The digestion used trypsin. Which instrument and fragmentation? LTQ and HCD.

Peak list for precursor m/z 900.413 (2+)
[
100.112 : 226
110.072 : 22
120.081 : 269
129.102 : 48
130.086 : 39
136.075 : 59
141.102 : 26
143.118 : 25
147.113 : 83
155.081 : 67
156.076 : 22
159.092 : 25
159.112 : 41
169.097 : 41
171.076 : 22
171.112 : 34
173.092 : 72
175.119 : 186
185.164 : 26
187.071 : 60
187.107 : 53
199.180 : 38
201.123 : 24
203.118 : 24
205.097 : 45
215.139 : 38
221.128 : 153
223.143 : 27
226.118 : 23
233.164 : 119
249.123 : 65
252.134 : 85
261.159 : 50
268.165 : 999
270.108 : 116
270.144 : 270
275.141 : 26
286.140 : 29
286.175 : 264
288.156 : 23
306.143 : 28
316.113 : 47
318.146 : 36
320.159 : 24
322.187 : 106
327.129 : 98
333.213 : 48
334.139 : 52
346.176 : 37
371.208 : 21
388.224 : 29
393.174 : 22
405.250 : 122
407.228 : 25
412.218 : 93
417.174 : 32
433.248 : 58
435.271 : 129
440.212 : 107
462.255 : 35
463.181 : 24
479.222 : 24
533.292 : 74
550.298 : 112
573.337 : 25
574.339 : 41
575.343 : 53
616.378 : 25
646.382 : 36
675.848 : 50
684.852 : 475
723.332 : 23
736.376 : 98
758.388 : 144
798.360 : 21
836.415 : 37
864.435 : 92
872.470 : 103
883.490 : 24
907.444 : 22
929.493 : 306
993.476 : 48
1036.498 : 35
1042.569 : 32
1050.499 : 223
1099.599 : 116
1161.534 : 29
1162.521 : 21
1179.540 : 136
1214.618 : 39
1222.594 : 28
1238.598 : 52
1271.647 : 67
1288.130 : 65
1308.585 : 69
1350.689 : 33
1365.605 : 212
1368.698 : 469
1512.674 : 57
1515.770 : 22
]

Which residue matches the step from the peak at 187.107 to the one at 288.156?
The observed gap, 101.049, agrees with the residue mass of threonine (T), 101.048.

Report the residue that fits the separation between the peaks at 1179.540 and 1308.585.
With a residue mass of 129.043, glutamate (E) matches the gap of 129.045.

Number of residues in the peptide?
15 residues in total.

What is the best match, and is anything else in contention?
* VSTFGEEGEQWDLFR 0.99

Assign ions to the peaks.
imm(F) at 120.081, imm(W) at 159.092, a2 at 159.112, b2-H2O at 169.097, y1 at 175.119, b2 at 187.107, b3-H2O at 270.144, b3 at 288.156, int. TFG at 306.143, int. GEE at 316.113, y2 at 322.187, int. FGE at 334.139, int. STFG at 393.174, y3 at 435.271, int. FGEE at 463.181, y4 at 550.298, y5 at 736.376, y13-H2O^2+ at 798.360, y6 at 864.435, y7 at 993.476, y8 at 1050.499, y9-H2O at 1161.534, y9-NH3 at 1162.521, y9 at 1179.540, y10 at 1308.585, y11 at 1365.605, y12 at 1512.674

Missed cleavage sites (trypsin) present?
Zero.

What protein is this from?
Gamma-glutamyl peptidase 3 (GGP3, Q9M0A5), residues 34 to 48; number of other genes with the same peptide: 1.

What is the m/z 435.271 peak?
m/z 435.271 is labelled y3, which refers to the last 3 residues (LFR), charge 1+.